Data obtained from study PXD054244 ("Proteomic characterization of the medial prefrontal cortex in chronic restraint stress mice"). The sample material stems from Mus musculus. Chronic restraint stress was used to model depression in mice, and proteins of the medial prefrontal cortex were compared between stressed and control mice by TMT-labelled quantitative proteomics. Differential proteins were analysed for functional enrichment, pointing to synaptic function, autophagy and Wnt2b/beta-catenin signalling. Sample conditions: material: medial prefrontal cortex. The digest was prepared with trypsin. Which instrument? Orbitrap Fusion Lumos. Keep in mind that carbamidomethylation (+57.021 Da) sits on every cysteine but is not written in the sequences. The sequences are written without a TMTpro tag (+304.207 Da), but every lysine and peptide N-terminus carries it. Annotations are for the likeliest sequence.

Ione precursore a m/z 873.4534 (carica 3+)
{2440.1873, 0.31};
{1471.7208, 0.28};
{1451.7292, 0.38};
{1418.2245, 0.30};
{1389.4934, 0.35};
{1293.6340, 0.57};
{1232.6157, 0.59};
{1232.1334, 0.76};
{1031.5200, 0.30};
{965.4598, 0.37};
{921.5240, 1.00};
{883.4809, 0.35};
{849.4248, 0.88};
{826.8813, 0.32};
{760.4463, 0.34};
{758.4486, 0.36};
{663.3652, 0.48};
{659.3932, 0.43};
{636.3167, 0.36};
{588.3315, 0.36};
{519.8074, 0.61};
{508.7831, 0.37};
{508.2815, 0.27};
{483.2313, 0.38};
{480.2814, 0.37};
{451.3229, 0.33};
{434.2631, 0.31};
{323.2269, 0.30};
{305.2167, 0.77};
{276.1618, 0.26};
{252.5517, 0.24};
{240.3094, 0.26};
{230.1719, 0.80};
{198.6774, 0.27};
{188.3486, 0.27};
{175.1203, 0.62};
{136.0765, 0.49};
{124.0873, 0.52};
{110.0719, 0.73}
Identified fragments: 136.0765: Y immonium | 175.1203: y1 | 305.2167: intact tag | 519.8074: b4^2 | 659.3932: y6 | 663.3652: b7^2 | 758.4486: y7 | 849.4248: b10^2 | 921.5240: y8 | 1293.6340: y11 | 1451.7292: y13
Best hit: GKEDEASPCDYVLQVSGR [90%]
Modifications: only the fixed ones
Theoretical neutral mass: 2617.3303 Da
Bonds covered: 7 of 17
Source protein: Phosphatidylinositol 4,5-bisphosphate 3-kinase catalytic subunit beta isoform (Pik3cb, Q8BTI9)
Location: 230-247
Species: Mus musculus
Observed mass: 2617.338 Da